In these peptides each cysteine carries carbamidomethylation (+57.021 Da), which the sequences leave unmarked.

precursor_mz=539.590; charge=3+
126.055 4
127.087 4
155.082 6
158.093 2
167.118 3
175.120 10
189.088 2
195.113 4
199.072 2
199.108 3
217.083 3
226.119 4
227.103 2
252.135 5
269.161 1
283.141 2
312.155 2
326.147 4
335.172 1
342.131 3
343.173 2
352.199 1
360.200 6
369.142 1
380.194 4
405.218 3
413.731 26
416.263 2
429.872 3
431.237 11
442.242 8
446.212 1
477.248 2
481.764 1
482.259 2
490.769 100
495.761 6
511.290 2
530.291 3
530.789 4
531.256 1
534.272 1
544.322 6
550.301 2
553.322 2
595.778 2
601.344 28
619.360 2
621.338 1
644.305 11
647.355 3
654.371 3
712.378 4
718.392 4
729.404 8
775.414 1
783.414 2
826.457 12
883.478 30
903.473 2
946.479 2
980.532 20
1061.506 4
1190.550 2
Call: DTIPEDYETHQLR
How sure: 90%
Next best: none
Mods: none
Backbone bonds with an ion: 10 of 12
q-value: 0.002
Precursor neutral mass: 1615.748 Da
Termini: one end was not made by the enzyme
Labelled peaks: 158.093: y1-NH3, 175.120: y1, 189.088: a2, 199.072: b2-H2O, 217.083: b2, 312.155: b3-H2O, 416.263: y3, 429.872: y10³⁺, 531.256: y8²⁺, 553.322: y4, 595.778: y9²⁺, 644.305: y10²⁺, 654.371: y5, 783.414: y6, 946.479: y7, 1061.506: y8, 1190.550: y9

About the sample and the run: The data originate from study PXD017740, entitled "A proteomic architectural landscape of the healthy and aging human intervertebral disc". The sample comes from Homo sapiens. Experimental condition: material: intervertebral disc; extract: 4M guanidine hydrochloride extract, tryptic peptides; fraction: high pH reversed-phase fraction 2. Protease: trypsin. Mass spectrometer Orbitrap Fusion Lumos, fragmentation HCD.